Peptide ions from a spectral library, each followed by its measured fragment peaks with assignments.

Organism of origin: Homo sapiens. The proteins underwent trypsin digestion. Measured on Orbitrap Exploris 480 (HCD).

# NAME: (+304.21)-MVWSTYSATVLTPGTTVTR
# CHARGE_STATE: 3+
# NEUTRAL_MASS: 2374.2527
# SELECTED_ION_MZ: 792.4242
|m/z|I|assignment|
|---:|---:|---:|
|120.081|8||
|136.076|100|immonium Y|
|154.159|12||
|155.081|8|int(PG)|
|159.092|27|immonium W|
|173.128|8|int(TV-CO)|
|175.119|20|y1|
|201.123|9|int(TV)|
|230.170|11||
|242.113|16||
|251.102|8|int(YS)|
|305.214|9|cleaved tag|
|334.139|11||
|361.205|17||
|436.254|29|b1|
|437.234|17||
|446.239|16||
|451.320|12||
|527.771|10||
|535.323|68|b2|
|634.353|9|y6|
|661.366|12||
|714.378|12|y7-NH3|
|721.402|42|b3|
|731.404|93|y7|
|788.425|18||
|790.424|24|b4-H2O|
|808.434|34|b4|
|832.451|48|y8|
|891.471|47|b5-H2O|
|901.510|7||
|909.481|40|b5|
|927.526|7|y9-H2O|
|945.536|71|y9|
|1044.611|16|y10|
|1054.535|8|b6-H2O|
|1072.546|11|b6|
|1145.652|18|y11|
|1303.720|7|y13|
|1313.652|10|b9-H2O|
END
Match confidence: confident

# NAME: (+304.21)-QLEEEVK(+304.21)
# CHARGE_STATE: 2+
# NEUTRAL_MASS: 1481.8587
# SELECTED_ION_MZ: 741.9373
|m/z|I|assignment|
|---:|---:|---:|
|110.071|14||
|136.062|19||
|136.076|24||
|152.057|35||
|158.092|21||
|173.150|18||
|175.119|73||
|230.170|100||
|248.194|14||
|305.214|57|cleaved tag|
|306.159|72||
|405.278|24|a1|
|433.273|88|b1|
|434.256|12||
|435.202|52||
|436.255|17||
|451.320|82|y1|
|471.227|19||
|546.357|29|b2|
|550.388|37|y2|
|675.399|43|b3|
|679.431|24|y3|
|713.293|68||
|771.366|24||
|804.443|39|b4|
|808.473|24|y4|
|905.489|16|a5|
|933.485|73|b5|
|937.515|19|y5|
|1032.553|38|b6|
|1050.602|21|y6|
|1253.702|15||
|1310.733|14||
|1311.508|16||
|1325.741|47||
|1326.530|28||
|1326.746|54||
|1327.534|31||
|1327.749|83||
|1328.537|51||
END
Match confidence: confident

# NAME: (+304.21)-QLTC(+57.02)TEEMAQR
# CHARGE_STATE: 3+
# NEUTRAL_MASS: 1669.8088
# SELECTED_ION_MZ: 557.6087
|m/z|I|assignment|
|---:|---:|---:|
|110.071|10||
|141.102|7||
|153.066|6||
|158.092|7|y1-NH3|
|169.097|8||
|175.119|34|y1|
|200.103|6|int(AQ)|
|230.170|16||
|231.097|6|int(TE)|
|249.087|8||
|286.151|9|y2-NH3|
|288.203|10||
|303.177|7|y2|
|305.214|16|cleaved tag|
|315.200|6||
|322.240|8||
|324.205|11||
|357.187|6|y3-NH3|
|374.214|17|y3|
|405.277|10|a1|
|413.166|8||
|432.269|6||
|433.272|100|b1|
|434.255|7||
|435.717|11||
|451.319|7||
|505.254|26|y4|
|518.361|8|a2|
|546.356|43|b2|
|605.320|11||
|629.393|14|b3-H2O|
|634.297|30|y5|
|647.404|16|b3|
|674.342|7||
|702.337|18||
|745.329|6|y6-H2O|
|763.339|20|y6|
|864.387|21|y7|
|915.397|7||
|1024.417|12|y8|
END
Match confidence: confident

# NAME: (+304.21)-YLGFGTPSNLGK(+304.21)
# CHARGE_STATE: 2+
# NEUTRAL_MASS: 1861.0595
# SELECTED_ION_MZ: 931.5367
|m/z|I|assignment|
|---:|---:|---:|
|110.071|100||
|112.051|9||
|120.081|10|immonium F|
|136.062|12||
|136.076|16|immonium Y|
|152.057|23||
|175.119|34||
|230.170|32||
|289.162|9||
|305.214|19|cleaved tag|
|376.251|8||
|440.282|13|a1|
|451.320|18|y1|
|468.277|28|b1|
|478.243|10||
|478.745|17||
|487.298|9||
|492.241|24||
|492.743|34||
|505.295|20||
|508.341|18|y2|
|574.274|12||
|574.775|12||
|581.362|11|b2|
|638.382|10|b3|
|648.309|8||
|799.449|22||
|842.473|9|b5|
|846.416|29||
|847.419|41||
|850.449|8||
|858.467|16||
|919.552|22|y6|
|922.491|10||
|943.522|11|b6|
|1037.535|10||
|1038.539|21||
|1039.543|23||
|1102.537|9||
|1354.698|7||
END
Match confidence: confident

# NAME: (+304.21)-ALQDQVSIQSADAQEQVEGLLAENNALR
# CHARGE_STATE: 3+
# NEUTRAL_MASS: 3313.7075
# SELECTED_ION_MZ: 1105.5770
|m/z|I|assignment|
|---:|---:|---:|
|173.128|16||
|175.119|52|y1|
|187.071|15|int(AD)|
|241.082|14||
|244.093|25|int(QD)|
|258.108|26|int(QE)|
|309.201|16||
|366.714|18||
|375.227|17||
|376.251|52|b1|
|402.162|14|int(QSAD)|
|430.743|17||
|451.319|17||
|480.277|19||
|489.335|58|b2|
|514.788|19||
|522.357|14||
|587.326|48|y5|
|617.394|71|b3|
|716.368|42|y6|
|732.421|79|b4|
|787.405|82|y7|
|832.484|14|a5|
|860.479|100|b5|
|900.489|63|y8|
|931.552|16|a6|
|959.548|84|b6|
|1013.574|17|y9|
|1028.569|52|b7-H2O|
|1046.580|59|b7|
|1070.595|73|y10|
|1141.654|33|b8-H2O|
|1159.665|26|b8|
|1199.637|68|y11|
|1287.722|22|b9|
|1298.706|32|y12|
|1426.764|19|y13|
|1427.770|21|b11-H2O|
|1555.807|15|y14|
|1556.810|20|y14+i|
END
Match confidence: confident